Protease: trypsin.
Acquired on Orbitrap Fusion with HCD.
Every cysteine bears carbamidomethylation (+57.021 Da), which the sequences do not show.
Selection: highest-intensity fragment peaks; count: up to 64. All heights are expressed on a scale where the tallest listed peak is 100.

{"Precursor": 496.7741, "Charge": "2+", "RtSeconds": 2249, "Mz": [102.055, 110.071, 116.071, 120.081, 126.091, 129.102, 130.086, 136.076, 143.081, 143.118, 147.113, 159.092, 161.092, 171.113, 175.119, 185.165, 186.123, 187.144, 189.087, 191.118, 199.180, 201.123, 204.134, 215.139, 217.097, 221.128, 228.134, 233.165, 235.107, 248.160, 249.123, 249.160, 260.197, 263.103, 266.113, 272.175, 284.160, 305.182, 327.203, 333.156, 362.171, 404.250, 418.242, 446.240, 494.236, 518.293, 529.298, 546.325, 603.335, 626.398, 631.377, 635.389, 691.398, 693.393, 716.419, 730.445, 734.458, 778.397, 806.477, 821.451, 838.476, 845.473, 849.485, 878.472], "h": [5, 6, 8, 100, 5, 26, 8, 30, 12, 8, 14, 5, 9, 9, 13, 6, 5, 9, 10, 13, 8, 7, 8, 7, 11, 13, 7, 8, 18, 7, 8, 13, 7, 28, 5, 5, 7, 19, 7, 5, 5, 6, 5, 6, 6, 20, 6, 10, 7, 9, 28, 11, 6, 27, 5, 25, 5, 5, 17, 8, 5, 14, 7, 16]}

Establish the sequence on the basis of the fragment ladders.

Precursor neutral mass is 991.534 Da (m/z 496.7741, charge state 2+).

y series from the C-terminal end, starting value H2O + H+ (19.018):
y1 147.113: +128.095 = K
y2 204.134: +57.021 = G
y3 305.182: +101.048 = T
y4 404.250: +99.068 = V
y5 518.293: +114.043 = N
y6 631.377: +113.084 = L/I
y7 730.445: +99.068 = V
y8 845.473: +115.028 = D
Subtract the last y ion from the whole peptide (MH+): 147.07 = F

Start at 1.007 (a proton) and follow the b series from the N-terminus:
b2 263.103: +262.096 = a mass that would fit D + F, or M + M
b3 362.171: +99.068 = V

Matched peptide: FDVINVTGK. Calculated mass: 991.534 Da. The steps do not tell L from I, so the letters chosen there are not shown by the ladders.

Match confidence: firm, 99%
Annotation:
F immonium 120.081
b2 263.103
y6 631.377
y1-H2O 129.102
y7 730.445
y5 518.293
y3 305.182
a2 235.107
y1 147.113
y8 845.473
y2 204.134
y1-NH3 130.086
internal VIN 327.203
y4 404.250
y2-H2O 186.123
b3 362.171